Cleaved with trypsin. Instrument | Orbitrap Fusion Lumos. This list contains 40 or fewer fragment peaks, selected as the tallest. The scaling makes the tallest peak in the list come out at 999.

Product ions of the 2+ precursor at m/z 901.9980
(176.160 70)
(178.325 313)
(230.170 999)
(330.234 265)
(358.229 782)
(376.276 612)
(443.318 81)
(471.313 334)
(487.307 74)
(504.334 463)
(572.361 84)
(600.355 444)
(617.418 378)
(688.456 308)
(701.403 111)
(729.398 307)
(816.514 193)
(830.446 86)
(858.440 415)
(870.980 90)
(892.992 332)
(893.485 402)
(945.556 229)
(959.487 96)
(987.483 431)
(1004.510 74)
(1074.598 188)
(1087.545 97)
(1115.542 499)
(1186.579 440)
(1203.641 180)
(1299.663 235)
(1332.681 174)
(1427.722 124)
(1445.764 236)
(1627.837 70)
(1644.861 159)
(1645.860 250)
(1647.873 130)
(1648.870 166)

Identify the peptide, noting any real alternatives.
(tmt)-QLEEEQ(deam)QALQK(tmt)
Conf.: firm

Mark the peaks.
376.276 y1 +K(tmt), 504.334 y2 +Q, 617.418 y3 +L, 688.456 y4 +A, 816.514 y5 +Q, 945.556 y6 +Q(deam), 1074.598 y7 +E, 1203.641 y8 +E, 1332.681 y9 +E, 1445.764 y10 +L, 358.229 b1 +(tmt)-Q, 471.313 b2 +L, 600.355 b3 +E, 729.398 b4 +E, 858.440 b5 +E, 987.483 b6 +Q(deam), 1115.542 b7 +Q, 1186.579 b8 +A, 1299.663 b9 +L, 1427.722 b10 +Q, 487.307 y2-NH3, 330.234 a1, 443.318 a2, 572.361 a3, 701.403 a4, 830.446 a5, 959.487 a6, 1087.545 a7, 892.992 p-H2O 2+, 893.485 p-NH3 2+, 230.170 intact tag

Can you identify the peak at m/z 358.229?
m/z 358.229 is labelled b1, which refers to the first residue (Q), charge 1+.

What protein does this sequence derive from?
Tropomyosin beta chain (Tpm2, P58774), residues 38 to 48.